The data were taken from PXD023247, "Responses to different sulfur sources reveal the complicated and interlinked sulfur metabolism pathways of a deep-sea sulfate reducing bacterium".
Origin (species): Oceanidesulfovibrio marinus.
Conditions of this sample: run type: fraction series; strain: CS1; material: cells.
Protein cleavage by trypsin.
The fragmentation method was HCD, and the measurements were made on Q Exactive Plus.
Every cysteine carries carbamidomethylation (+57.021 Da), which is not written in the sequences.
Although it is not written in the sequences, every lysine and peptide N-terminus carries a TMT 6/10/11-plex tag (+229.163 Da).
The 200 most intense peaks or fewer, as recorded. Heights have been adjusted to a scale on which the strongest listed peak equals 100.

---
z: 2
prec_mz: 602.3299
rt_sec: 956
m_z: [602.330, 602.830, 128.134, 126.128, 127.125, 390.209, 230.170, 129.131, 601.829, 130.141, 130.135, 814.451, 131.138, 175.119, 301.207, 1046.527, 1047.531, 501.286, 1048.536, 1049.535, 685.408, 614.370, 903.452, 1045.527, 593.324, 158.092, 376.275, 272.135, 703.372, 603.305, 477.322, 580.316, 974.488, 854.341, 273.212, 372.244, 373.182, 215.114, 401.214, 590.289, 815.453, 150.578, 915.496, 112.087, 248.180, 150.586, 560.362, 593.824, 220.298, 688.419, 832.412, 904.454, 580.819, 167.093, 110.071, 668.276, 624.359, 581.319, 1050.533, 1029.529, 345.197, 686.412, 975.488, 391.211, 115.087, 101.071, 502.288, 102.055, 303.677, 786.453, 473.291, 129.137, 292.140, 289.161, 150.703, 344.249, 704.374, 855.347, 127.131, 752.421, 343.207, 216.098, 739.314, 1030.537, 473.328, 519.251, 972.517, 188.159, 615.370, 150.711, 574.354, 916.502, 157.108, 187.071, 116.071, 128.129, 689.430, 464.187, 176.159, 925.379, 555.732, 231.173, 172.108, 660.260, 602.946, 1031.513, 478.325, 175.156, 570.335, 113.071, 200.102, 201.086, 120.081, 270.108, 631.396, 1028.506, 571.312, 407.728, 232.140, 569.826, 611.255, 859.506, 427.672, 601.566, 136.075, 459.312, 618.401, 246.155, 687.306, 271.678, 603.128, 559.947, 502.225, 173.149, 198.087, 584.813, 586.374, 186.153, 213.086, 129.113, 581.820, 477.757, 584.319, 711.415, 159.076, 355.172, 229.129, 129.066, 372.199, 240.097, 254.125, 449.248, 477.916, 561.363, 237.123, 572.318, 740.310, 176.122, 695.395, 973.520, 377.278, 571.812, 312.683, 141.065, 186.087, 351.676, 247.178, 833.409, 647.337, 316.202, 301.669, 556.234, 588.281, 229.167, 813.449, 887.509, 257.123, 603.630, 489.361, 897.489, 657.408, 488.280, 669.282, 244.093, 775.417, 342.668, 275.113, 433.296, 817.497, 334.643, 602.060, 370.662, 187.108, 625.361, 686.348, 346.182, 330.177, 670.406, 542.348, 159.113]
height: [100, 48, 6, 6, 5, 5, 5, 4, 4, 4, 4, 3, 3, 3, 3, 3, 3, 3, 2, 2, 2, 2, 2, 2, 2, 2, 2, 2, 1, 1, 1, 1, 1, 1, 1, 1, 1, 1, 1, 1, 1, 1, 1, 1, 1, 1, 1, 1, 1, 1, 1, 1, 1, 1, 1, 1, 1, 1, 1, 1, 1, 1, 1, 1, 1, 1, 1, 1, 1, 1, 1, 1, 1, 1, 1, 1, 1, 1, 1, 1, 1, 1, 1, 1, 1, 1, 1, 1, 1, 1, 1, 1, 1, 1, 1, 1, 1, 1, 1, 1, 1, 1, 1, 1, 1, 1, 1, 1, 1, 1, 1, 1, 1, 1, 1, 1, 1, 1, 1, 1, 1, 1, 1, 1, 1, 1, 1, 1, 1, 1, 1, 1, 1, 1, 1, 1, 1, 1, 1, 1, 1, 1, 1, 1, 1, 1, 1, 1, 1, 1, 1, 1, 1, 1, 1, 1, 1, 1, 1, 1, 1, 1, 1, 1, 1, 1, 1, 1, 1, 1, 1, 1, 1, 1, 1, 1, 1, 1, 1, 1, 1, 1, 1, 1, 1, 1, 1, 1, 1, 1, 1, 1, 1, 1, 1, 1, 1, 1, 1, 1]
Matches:
1) AAELAETGGR (confidence 99%)
Mass error: -0.5 ppm
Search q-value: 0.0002
Measured neutral mass: 1202.645 Da
Peak annotations:
102.055,Imm-E
112.087,Imm-R-NH3
126.128,tag reporter
127.125,tag reporter
127.131,tag reporter
128.129,tag reporter
128.134,tag reporter
129.113,Imm-R
129.131,tag reporter
129.137,tag reporter
130.135,tag reporter
130.141,tag reporter
131.138,tag reporter
141.065,internal TG-H2O
157.108,y_1-H2O
158.092,y_1-NH3
159.076,internal TG
175.119,y_1
176.122,y_1+i
198.087,internal TGG-H2O
201.086,internal AE
215.114,y_2-NH3
216.098,internal TGG
230.170,intact tag
231.173,intact tag+i
232.140,y_2
272.135,y_3-NH3
273.212,a_1
289.161,y_3
301.207,b_1
344.249,a_2
372.199,y_4-H2O
372.244,b_2
373.182,y_4-NH3
390.209,y_4
391.211,y_4+i
473.291,a_3
501.286,b_3
502.225,y_5-NH3
502.288,b_3+i
519.251,y_5
586.374,a_4
590.289,y_6
593.324,prec-H2O²⁺
593.824,prec-H2O²⁺+i
602.330,prec²⁺
602.830,prec²⁺+i
614.370,b_4
615.370,b_4+i
657.408,a_5
685.408,b_5
686.348,y_7-NH3
686.412,b_5+i
703.372,y_7
704.374,y_7+i
786.453,a_6
814.451,b_6
815.453,b_6+i
832.412,y_8
833.409,y_8+i
897.489,b_7-H2O
903.452,y_9
904.454,y_9+i
915.496,b_7
916.502,b_7+i
972.517,b_8
973.520,b_8+i